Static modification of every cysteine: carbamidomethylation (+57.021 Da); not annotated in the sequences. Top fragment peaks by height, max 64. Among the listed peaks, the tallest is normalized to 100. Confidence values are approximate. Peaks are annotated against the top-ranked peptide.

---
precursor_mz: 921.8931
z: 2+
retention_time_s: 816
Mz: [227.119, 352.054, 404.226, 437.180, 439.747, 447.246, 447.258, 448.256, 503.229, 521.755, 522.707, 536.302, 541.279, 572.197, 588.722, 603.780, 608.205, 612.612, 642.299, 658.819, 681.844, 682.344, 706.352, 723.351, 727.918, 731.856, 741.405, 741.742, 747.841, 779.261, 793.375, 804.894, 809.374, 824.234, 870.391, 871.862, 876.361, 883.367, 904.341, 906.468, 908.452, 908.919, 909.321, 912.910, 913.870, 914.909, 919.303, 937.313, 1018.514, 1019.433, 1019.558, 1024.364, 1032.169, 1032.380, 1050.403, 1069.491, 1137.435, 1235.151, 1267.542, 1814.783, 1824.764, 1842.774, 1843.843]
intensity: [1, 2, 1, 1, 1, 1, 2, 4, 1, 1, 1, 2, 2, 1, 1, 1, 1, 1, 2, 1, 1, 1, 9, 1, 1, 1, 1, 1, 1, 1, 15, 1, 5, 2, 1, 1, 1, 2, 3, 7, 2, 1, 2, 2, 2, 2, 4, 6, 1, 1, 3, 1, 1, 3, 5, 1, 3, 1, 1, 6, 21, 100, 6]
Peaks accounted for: 706.352 y6 | 793.375 y7 | 1050.403 b9 | 1137.435 b10 | 912.910 parent-18^2
First choice: EATSVYHDM[Oxidation]SIDSPM[Oxidation]K
Reliability: toss-up, 55%
Observed mass: 1841.772 Da

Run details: Species: Homo sapiens. Proteins were cut into peptides with trypsin. Recorded with CID fragmentation (instrument: timsTOF Pro).